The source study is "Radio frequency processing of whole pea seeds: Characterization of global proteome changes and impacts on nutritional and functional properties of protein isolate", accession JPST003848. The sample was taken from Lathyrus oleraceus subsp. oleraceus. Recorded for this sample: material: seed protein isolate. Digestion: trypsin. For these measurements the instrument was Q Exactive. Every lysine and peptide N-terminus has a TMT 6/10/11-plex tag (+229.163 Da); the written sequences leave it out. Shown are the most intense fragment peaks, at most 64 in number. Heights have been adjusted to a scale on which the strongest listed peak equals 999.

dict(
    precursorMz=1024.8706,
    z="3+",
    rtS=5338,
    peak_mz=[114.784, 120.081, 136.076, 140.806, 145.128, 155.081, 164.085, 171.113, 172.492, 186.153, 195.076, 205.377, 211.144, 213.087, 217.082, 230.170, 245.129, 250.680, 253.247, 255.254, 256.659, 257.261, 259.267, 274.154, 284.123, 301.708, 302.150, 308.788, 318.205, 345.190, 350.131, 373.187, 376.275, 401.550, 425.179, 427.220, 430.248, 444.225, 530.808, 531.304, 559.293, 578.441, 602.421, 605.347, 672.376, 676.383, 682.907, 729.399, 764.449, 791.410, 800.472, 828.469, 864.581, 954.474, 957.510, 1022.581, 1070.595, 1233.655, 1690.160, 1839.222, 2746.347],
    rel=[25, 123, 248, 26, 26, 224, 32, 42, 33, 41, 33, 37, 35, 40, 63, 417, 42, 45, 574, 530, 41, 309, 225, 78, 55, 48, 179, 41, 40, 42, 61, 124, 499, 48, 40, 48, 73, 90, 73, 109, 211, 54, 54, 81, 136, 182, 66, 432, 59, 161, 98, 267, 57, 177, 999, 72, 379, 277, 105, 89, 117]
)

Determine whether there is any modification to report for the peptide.
No modification to report.

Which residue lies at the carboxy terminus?
Lysine, symbol K.

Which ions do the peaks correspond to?
120.081 -> imm F | 136.076 -> imm Y | 155.081 -> int PG | 171.113 -> int LG | 217.082 -> int SE | 230.170 -> whole tag | 302.150 -> int PGF | 373.187 -> int PGFA | 376.275 -> y1 | 430.248 -> b2 | 444.225 -> int PGFAA | 559.293 -> b3 | 605.347 -> y3 | 672.376 -> b4 | 676.383 -> y4 | 729.399 -> b5 | 791.410 -> y5 | 800.472 -> a6 | 828.469 -> b6 | 954.474 -> y6 | 957.510 -> b7 | 1070.595 -> b8 | 1233.655 -> b9

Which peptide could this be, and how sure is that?
AEELGVEIYPGFAASEILYDANDK [99%]

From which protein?
Electron transfer flavoprotein-ubiquinone oxidoreductase (KIW84_057980, A0A9D5ANE3, Pisum sativum), residues 188 to 211.

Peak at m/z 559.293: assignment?
The signal at m/z 559.293 corresponds to b3, namely the first 3 residues (AEE), charge 1+.

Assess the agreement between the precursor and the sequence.
The deviation from the calculated m/z of 1024.8654 is +5.0 ppm.

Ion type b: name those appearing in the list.
b2, b3, b4, b5, b6, b7, b8 and b9.